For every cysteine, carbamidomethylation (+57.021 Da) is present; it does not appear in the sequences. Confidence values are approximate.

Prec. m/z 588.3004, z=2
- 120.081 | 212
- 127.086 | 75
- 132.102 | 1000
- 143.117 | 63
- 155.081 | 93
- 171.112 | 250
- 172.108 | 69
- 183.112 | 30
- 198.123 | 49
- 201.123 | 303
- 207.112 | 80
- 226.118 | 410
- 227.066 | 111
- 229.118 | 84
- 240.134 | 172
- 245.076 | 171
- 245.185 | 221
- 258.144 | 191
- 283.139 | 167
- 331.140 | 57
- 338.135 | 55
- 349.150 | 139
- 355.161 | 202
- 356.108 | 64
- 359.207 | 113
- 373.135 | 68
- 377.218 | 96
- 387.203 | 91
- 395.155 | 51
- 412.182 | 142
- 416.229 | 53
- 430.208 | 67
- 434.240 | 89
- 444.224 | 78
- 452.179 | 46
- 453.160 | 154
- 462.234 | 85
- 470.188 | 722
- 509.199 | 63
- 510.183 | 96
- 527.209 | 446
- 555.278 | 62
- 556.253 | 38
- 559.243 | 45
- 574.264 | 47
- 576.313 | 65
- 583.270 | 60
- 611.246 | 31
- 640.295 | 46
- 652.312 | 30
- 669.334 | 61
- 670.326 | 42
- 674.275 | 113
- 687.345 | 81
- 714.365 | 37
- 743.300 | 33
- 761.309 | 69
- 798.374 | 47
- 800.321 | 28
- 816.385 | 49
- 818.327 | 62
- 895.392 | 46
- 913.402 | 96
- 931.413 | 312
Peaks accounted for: imm. F = 120.081, y1 = 132.102, a2 = 143.117, b2 = 171.112, b3-H2O = 240.134, y2 = 245.185, b3 = 258.144, GPQ internal = 283.139, GSFG internal = 349.150, PQE internal = 355.161, QED internal = 373.135, b4-H2O = 387.203, GPQE internal = 412.182, FGPQ internal = 430.208, a5 = 434.240, b5-H2O = 444.224, b5 = 462.234, PQED internal = 470.188, PQEDL internal = 583.270, b7-H2O = 669.334, b7 = 687.345, y6 = 714.365, b8-H2O = 798.374, b8 = 816.385, b9-H2O = 913.402, b9 = 931.413
Best candidate: IGSFGPQEDLL 0.99
Mods: none | Chemical formula: C53H82N12O18 | Theoretical neutral mass: 1174.5870 Da | Error: -0.6 ppm | Backbone bonds with an ion: 7 of 10 | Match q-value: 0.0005 | Measured neutral mass: 1174.586 Da | Residues whose order the peaks leave open: I1-G2, F4-G5, P6-Q7

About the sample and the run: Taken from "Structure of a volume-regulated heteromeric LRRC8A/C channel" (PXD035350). Species listed for the study: Homo sapiens and Mus musculus. The sample was digested using trypsin. Data were collected on Orbitrap Exploris 480.